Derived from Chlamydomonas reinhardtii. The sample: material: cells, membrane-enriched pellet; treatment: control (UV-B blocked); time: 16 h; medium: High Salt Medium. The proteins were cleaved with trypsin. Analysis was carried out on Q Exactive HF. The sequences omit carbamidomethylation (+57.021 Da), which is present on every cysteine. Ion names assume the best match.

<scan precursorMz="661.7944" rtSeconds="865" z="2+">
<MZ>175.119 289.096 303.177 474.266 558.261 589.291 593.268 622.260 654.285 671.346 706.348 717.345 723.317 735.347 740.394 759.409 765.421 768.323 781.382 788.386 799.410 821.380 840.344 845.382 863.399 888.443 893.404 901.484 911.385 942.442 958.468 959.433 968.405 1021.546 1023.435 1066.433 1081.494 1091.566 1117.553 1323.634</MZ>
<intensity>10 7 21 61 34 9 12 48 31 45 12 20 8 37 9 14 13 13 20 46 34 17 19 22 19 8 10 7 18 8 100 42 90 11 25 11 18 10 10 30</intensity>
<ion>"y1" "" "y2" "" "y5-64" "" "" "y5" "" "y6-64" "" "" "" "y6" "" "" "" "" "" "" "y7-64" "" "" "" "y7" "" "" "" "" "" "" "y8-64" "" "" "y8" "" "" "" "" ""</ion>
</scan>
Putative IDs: {"ADICQLGM[Oxidation]DQR": 0.99}
Elemental formula: C51H87N17O20S2
Theoretical neutral mass: 1321.5755 Da
Precursor mass error: -0.9 ppm
Explained intensity: 32%
Cleavages seen: 6 of 10
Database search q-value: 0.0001
Source protein: tyrosine--tRNA ligase (CHLRE_03g145727v5, A0A2K3DVA7)
Taxon: Chlamydomonas reinhardtii